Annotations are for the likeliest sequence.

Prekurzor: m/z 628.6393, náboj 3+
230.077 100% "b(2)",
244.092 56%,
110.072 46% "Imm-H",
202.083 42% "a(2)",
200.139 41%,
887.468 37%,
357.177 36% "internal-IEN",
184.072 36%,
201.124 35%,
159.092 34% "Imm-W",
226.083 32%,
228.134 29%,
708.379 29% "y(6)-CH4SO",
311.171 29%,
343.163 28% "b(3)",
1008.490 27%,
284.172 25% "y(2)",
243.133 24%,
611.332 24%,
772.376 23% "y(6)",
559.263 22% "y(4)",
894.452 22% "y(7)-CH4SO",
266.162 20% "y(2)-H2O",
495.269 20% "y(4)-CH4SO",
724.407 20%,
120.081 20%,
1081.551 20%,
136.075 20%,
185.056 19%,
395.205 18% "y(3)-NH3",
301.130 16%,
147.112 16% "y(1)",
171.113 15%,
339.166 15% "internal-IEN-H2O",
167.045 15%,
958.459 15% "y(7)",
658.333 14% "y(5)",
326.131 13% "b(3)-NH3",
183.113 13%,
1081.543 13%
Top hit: NDIENILNWNVM(+15.99)QHK (confidence 99%)
Formula: C81H126N24O26S
Calculated mass: 1882.8996 Da
Bond coverage: 8 of 14
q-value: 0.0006
From protein: Cytoplasmic aconitate hydratase (Aco1, P28271)
Location: 58-72
Observed mass: 1882.896 Da
Residues whose order the peaks leave open: N1-D2, E4-N8, M12-Q13

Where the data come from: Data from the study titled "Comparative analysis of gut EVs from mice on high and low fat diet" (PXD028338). The specimen is from Mus musculus. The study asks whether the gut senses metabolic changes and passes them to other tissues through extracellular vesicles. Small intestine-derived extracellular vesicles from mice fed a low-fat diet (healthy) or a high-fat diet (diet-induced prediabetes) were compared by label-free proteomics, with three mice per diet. Recorded for this sample: material: small intestine-derived extracellular vesicles; treatment: high-fat diet; extract: ultracentrifugation and sucrose cushion EV pellet. Digestion enzyme: trypsin. Tandem mass spectra were obtained on Q Exactive HF.